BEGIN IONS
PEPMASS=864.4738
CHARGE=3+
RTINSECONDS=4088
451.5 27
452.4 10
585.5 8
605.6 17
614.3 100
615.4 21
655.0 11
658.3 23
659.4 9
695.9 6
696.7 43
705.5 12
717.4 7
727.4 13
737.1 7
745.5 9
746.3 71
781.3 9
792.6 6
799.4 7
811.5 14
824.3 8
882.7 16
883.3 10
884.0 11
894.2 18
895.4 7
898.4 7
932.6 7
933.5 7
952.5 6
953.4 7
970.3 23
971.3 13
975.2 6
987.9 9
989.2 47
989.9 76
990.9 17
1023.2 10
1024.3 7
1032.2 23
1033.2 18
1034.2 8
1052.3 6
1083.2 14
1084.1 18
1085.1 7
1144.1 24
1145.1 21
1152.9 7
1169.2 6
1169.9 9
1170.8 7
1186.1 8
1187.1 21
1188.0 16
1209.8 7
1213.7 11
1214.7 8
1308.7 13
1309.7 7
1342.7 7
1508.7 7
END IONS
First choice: (+304.21)-M(+15.99)TDLLEEGVTVIENIYK(+304.21)
Chance of being right: 99%
PTMs: an iTRAQ 8-plex tag on the N-terminus, oxidation on M1 and an iTRAQ 8-plex tag on K17 | Molecular formula: C101[13C]14H191N25[15N]2O37S | Precursor mass error: -1.1 ppm | Bond coverage: 9 of 16 | Protein match: Syntaxin binding protein 3 (Stxbp3, Q99PV2) | Residues: 51-67 | Precursor neutral mass: 2590.400 Da
Explained peaks: {"451.5": "y1", "452.4": "y1 isotope", "605.6": "b8++", "614.3": "y2", "615.4": "y2 isotope", "655.0": "b9++", "696.7": "b10-H2O++", "705.5": "b10++", "727.4": "y3", "746.3": "b11-H2O++", "781.3": "b4", "811.5": "b12++", "952.5": "y5-H2O", "970.3": "y5", "971.3": "y5 isotope", "989.9": "b15++", "1209.8": "b8", "1308.7": "b9", "1309.7": "b9 isotope", "1508.7": "b11"}

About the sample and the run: Sample origin: Rattus rattus. Sample details: material: INS-1E insulinoma cells; strain: INS-1E. Digestion was done with trypsin. Instrument = LTQ Orbitrap Velos; fragmentation = CID. The fragment scans are low resolution (about ±0.5 m/z).